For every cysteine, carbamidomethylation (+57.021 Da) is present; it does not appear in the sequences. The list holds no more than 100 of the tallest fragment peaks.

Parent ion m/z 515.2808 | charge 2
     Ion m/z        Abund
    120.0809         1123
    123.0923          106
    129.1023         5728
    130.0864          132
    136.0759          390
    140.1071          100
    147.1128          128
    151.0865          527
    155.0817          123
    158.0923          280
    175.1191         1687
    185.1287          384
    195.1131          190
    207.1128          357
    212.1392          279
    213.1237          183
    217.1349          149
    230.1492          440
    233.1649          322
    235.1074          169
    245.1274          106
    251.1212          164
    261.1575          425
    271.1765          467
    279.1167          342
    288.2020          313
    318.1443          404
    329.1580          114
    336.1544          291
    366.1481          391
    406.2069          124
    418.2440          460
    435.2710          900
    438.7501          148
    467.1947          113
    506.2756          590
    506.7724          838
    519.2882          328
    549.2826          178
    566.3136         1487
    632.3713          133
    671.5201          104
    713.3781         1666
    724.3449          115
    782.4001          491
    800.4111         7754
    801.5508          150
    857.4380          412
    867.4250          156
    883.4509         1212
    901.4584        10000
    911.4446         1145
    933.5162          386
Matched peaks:
175.12: y1 +R
288.20: y2 +L
435.27: y3 +F
566.31: y4 +M
713.38: y5 +F
800.41: y6 +S
901.46: y7 +T
230.15: b2 +KT
158.09: y1-NH3
271.18: y2-NH3
418.24: y3-NH3
549.28: y4-NH3
782.40: y6-H2O
883.45: y7-H2O
212.14: b2-H2O
213.12: b2-NH3
724.34: b6-H2O
506.28: p-H2O++
506.77: p-NH3++
207.11: internal-SF-CO
233.16: internal-FL-CO
235.11: internal-SF
251.12: internal-FM-CO
261.16: internal-FL
279.12: internal-FM
318.14: internal-TSF-H2O
336.15: internal-TSF
366.15: internal-SFM
467.19: internal-TSFM
120.08: imm F
Call: KTSFMFLR (prob. 0.99)
Modifications: none; Molecular formula: C48H76N12O11S; Error: -0.7 ppm; Cleavages seen: 7 of 7; Organism: Homo sapiens

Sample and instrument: The sample was taken from Homo sapiens. MS/MS fragmentation: HCD.